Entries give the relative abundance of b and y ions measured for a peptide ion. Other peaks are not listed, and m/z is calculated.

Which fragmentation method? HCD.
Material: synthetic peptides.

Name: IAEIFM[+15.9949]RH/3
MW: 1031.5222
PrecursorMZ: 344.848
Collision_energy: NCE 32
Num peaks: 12
156.077 779 y1
185.128 146 b2
303.644 244 y4++
312.178 341 y2
314.171 171 b3
360.187 195 y5++
424.708 24 y6++
459.213 439 y3
460.226 122 y7++
606.282 999 y4
719.366 292 y5
848.408 24 y6

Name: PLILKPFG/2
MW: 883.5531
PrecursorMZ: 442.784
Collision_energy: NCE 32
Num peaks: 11
211.144 609 b2
223.108 100 y2
320.160 999 y3
324.228 150 b3
331.734 20 b6++
437.312 30 b4
448.255 300 y4
561.340 160 y5
565.407 30 b5
674.424 220 y6
787.508 120 y7

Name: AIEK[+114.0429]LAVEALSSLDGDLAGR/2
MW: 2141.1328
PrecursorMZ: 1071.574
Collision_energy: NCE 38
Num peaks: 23
175.119 250 y1
185.128 150 b2
232.140 80 y2
303.178 80 y3
314.171 80 b3
416.262 589 y4
556.309 240 b4
588.310 999 y6
669.393 110 b5
703.337 120 y7
740.430 70 b6
816.421 80 y8
839.499 40 b7
903.453 130 y9
968.541 30 b8
990.485 400 y10
1103.569 240 y11
1174.606 380 y12
1303.649 549 y13
1402.717 400 y14
1439.810 40 b13
1473.754 519 y15
1586.838 250 y16

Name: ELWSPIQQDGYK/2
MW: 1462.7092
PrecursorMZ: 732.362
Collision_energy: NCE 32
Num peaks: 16
147.113 40 y1
243.134 150 b2
310.176 20 y2
367.198 100 y3
429.213 90 b3
474.743 370 y8++
482.225 90 y4
516.245 110 b4
518.259 80 y9++
610.283 130 y5
611.299 40 y10++
738.342 230 y6
851.426 120 y7
948.479 999 y8
1035.510 539 y9
1221.590 140 y10

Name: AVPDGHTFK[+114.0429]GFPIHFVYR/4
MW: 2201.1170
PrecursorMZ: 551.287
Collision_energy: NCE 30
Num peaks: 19
171.113 250 b2
175.119 70 y1
338.182 50 y2
361.193 310 y5++
437.251 80 y3
466.261 270 y7++
539.795 40 y8++
568.306 90 y9++
584.319 350 y4
588.311 60 y13+++
607.318 160 y14+++
645.660 330 y15+++
678.011 999 y16+++
689.375 130 y10++
721.378 310 y5
762.909 70 y11++
813.433 120 y12++
931.515 300 y7
1135.605 50 y9

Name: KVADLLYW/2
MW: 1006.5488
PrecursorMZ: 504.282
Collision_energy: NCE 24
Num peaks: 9
205.097 839 y1
299.208 20 b3
368.160 509 y2
402.237 20 b7++
414.235 40 b4
481.245 20 y3
527.319 90 b5
640.403 619 b6
803.466 999 b7

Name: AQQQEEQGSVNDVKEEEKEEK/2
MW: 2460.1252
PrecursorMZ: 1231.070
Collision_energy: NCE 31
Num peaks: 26
200.103 519 b2
276.155 270 y2
328.162 430 b3
405.198 350 y3
456.220 310 b4
533.293 579 y4
585.263 460 b5
662.336 340 y5
714.305 170 b6
791.378 450 y6
899.385 220 b8
920.421 519 y7
986.417 260 b9
1048.516 709 y8
1067.493 350 y18++
1085.486 180 b10
1093.496 420 b19++
1131.522 250 y19++
1147.584 999 y9
1158.017 250 b20++
1262.611 280 y10
1314.556 190 b12
1376.654 759 y11
1475.722 200 y12
1619.776 599 y14
1876.877 220 y16

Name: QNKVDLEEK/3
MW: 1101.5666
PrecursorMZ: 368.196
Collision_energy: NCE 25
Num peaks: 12
147.113 999 y1
243.109 43 b2
259.645 282 y4++
276.155 782 y2
405.198 956 y3
430.740 217 y7++
470.272 65 b4
478.738 152 b8++
487.761 282 y8++
518.282 956 y4
633.309 803 y5
732.377 326 y6